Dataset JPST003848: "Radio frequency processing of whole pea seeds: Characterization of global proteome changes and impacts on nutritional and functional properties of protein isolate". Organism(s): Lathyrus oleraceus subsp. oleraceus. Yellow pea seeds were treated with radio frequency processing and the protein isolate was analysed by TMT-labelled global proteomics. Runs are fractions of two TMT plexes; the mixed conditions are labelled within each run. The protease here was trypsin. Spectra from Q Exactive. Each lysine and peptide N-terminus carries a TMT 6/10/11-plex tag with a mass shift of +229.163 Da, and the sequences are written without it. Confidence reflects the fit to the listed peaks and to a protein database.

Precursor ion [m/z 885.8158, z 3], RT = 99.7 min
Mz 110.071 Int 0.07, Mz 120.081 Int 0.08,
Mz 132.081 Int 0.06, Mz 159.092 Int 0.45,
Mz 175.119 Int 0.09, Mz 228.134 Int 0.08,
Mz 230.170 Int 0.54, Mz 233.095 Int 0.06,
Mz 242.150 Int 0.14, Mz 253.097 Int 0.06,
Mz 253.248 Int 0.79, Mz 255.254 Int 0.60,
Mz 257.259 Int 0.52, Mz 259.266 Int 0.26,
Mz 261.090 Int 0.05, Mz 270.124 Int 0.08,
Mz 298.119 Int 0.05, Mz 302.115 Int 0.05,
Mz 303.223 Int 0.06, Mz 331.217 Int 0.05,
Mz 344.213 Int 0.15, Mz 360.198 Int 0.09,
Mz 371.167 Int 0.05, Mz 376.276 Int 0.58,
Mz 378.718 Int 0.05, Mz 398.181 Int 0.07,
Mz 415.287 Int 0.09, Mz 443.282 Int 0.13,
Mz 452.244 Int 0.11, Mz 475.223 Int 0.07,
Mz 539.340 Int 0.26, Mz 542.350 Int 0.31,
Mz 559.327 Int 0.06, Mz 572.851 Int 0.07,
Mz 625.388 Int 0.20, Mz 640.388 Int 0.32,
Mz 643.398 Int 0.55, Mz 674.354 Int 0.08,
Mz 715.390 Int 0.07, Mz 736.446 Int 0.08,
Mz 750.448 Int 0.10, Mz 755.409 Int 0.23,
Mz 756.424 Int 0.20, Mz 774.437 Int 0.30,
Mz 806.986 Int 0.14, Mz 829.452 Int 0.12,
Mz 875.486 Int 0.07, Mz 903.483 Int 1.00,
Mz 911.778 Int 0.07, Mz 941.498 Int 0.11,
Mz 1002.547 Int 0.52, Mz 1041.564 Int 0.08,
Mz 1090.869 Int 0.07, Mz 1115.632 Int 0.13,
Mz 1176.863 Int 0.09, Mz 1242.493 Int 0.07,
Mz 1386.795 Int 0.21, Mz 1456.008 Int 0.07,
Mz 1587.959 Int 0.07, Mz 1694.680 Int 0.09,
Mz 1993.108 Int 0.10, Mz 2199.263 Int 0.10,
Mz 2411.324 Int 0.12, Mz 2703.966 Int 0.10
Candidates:
  NVVTMEVIQWTALWDTYK - 99%
PTMs: only the fixed ones; Elemental formula: C118[13C]8H193N25[15N]2O33S; Theoretical neutral mass: 2654.4184 Da; Matched intensity: 55%; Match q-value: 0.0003; Observed mass: 2654.426 Da
Interpreted peaks: 376.276 [y1], 539.340 [y2], 640.388 [y3], 755.409 [y4], 941.498 [y5], 344.213 [b1], 443.282 [b2], 542.350 [b3], 643.398 [b4], 774.437 [b5], 903.483 [b6], 1002.547 [b7], 1115.632 [b8], 625.388 [b4-18], 756.424 [b5-18], 415.287 [a2], 875.486 [a6], 233.095 [TM internal], 242.150 [IQ internal], 261.090 [ME internal], 302.115 [WD internal], 159.092 [imm W], 230.170 [tag ion]